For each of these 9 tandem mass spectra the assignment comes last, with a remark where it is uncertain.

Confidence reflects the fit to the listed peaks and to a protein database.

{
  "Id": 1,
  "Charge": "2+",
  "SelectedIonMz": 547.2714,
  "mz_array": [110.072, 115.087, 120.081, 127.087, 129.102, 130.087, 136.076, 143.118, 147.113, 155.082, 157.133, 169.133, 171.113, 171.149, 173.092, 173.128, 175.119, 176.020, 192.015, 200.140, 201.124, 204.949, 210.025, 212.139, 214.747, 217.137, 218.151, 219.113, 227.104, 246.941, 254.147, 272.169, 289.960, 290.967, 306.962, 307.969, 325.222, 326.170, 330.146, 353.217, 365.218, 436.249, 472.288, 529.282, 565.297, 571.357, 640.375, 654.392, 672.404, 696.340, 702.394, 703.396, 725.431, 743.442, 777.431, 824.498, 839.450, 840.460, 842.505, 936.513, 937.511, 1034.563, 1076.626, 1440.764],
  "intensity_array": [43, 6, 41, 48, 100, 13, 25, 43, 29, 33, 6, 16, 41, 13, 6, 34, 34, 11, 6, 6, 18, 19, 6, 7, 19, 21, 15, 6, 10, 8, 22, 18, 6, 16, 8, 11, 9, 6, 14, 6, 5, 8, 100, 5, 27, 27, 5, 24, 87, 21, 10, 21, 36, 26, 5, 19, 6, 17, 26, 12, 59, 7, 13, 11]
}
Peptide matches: none found
Neutral mass: 1092.528 Da

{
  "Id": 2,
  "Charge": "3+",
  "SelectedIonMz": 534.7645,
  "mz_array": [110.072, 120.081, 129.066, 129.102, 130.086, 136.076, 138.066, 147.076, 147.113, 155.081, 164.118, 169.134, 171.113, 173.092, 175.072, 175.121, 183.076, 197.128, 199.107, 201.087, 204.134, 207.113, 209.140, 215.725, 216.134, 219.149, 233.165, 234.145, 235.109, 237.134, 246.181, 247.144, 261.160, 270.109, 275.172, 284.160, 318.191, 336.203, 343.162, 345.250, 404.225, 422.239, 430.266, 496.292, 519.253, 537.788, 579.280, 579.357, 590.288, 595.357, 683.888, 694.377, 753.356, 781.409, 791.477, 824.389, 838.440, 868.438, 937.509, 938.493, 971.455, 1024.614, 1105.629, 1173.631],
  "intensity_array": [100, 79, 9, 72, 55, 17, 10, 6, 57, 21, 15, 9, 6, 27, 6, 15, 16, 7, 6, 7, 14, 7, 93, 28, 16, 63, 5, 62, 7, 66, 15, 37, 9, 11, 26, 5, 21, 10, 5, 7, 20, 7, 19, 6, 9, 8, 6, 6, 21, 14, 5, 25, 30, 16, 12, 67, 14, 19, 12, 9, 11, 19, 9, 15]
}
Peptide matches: none found
Neutral mass: 1601.272 Da

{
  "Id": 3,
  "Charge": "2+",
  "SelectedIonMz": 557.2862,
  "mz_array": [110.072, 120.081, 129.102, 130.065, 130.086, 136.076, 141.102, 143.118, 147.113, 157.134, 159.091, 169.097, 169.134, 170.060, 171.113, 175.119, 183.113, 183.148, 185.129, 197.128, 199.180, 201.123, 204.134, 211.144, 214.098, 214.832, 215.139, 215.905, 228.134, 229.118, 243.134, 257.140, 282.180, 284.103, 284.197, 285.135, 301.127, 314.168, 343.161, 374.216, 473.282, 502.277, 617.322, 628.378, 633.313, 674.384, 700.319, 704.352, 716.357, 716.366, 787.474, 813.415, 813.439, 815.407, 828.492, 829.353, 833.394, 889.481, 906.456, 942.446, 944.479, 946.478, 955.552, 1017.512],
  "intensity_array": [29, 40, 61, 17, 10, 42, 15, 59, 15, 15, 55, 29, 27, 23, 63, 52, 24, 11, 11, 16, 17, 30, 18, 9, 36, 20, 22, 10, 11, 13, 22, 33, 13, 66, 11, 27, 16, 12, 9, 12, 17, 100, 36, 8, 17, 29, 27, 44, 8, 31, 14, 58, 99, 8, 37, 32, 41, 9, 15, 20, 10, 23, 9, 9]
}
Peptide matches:
1. WNPVANVEGK (leaning, 70%)
Neutral mass: 1112.558 Da
Marked peaks: 147.113: y1 | 204.134: y2 | 617.322: y6 | 813.439: y8 | 301.127: b2 | 129.102: y1-H2O | 130.086: y1-NH3 | 284.103: b2-NH3 | 159.091: imm. W

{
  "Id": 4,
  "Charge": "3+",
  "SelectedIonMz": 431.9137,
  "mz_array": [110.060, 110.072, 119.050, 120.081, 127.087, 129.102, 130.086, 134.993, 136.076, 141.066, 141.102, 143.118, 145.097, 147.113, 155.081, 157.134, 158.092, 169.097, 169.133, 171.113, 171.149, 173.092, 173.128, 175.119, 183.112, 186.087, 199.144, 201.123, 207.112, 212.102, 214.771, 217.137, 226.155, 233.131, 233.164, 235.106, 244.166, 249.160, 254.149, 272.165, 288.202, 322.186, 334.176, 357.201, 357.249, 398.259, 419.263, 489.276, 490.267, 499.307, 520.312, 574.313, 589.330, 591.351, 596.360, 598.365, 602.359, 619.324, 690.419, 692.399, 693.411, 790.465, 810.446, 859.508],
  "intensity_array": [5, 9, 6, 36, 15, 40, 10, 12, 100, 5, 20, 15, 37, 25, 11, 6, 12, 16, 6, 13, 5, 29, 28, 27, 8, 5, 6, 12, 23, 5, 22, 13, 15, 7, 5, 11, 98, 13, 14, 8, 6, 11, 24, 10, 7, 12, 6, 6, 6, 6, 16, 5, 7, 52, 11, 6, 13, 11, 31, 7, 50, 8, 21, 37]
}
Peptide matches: not identified
Neutral mass: 1292.719 Da

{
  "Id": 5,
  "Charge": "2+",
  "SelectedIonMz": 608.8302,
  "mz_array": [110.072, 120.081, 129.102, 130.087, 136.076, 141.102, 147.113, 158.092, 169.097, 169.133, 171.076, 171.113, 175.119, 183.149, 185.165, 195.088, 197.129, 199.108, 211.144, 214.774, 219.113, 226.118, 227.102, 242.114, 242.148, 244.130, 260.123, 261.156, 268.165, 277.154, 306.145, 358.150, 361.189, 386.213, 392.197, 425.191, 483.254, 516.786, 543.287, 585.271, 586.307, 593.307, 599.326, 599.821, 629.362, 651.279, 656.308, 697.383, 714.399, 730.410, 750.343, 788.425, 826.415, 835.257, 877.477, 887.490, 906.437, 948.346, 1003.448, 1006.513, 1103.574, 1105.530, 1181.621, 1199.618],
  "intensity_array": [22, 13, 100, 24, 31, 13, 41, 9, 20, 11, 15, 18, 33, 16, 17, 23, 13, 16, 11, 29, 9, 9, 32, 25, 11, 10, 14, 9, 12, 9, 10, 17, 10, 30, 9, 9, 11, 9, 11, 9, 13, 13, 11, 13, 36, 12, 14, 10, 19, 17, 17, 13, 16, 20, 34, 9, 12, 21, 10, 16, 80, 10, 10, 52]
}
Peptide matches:
1. LPEFTPEQKK (fairly confident, 90%)
Molecular formula: C56H89N13O17; Neutral mass: 1215.646 Da
Marked peaks: 147.113: y1 | 629.362: y5 | 730.410: y6 | 877.477: y7 | 1006.513: y8 | 1103.574: y9 | 211.144: b2 | 129.102: y1-H2O | 130.087: y1-NH3 | 543.287: y9-H2O^2+ | 183.149: a2 | 483.254: int(PEQK) | 120.081: imm. F

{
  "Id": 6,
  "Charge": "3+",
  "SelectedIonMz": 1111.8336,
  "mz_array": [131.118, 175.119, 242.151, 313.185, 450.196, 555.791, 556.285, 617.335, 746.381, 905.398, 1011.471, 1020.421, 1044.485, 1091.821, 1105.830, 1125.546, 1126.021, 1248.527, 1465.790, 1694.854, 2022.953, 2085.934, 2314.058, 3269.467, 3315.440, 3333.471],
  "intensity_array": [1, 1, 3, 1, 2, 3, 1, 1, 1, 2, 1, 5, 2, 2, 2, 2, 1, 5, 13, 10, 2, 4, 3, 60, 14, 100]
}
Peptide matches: unidentified
Neutral mass: 3332.479 Da

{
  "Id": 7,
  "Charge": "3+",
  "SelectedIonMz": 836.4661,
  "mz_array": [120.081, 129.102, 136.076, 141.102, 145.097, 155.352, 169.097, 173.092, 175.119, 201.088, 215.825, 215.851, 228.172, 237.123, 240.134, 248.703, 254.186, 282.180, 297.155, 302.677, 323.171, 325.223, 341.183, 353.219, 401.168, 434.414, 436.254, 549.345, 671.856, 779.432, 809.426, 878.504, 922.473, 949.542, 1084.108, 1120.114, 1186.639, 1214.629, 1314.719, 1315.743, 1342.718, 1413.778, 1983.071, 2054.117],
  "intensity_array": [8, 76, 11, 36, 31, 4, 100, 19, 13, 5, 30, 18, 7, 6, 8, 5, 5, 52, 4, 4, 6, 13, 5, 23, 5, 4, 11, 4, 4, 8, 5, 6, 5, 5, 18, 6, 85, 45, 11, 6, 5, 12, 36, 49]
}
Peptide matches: no reliable match
Neutral mass: 2506.376 Da

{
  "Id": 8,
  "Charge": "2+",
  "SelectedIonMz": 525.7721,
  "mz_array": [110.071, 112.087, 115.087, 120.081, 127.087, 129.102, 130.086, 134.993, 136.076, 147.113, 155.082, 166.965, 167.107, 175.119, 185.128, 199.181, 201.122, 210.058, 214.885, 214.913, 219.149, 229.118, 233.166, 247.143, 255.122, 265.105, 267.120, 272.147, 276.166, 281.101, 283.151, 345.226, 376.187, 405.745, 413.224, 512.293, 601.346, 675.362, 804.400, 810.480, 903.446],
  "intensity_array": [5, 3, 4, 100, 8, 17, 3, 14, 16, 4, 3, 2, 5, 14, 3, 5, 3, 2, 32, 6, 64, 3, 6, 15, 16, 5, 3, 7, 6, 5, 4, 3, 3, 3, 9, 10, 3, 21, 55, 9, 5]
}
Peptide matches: no confident match
Neutral mass: 1049.530 Da

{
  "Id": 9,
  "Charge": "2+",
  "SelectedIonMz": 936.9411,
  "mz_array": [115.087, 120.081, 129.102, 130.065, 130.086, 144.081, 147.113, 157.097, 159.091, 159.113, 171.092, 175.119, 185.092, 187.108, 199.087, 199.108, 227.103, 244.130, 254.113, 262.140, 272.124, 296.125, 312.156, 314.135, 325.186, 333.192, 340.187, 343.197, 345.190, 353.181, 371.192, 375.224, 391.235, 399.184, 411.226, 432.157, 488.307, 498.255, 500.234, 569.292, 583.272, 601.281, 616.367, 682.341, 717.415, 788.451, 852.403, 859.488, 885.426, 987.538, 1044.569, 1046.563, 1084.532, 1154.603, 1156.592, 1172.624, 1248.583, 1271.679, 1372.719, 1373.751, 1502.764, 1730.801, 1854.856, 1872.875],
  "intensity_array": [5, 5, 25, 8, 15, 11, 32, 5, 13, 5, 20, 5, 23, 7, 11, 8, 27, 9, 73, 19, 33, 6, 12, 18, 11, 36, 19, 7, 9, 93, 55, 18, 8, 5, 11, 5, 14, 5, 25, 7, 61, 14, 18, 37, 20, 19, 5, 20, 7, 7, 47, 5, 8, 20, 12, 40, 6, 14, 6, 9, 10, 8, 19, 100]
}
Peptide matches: no peptide assigned
Neutral mass: 1871.868 Da

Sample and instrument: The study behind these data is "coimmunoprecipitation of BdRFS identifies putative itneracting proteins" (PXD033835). The specimen is from Brachypodium distachyon. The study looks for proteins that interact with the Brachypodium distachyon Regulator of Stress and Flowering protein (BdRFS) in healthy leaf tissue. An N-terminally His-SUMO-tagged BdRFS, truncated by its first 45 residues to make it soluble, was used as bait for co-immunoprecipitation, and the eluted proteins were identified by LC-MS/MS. The peptides come from proteins digested with trypsin. Measured on Q Exactive HF. Charge deconvolution was applied to those fragments whose charge was readable.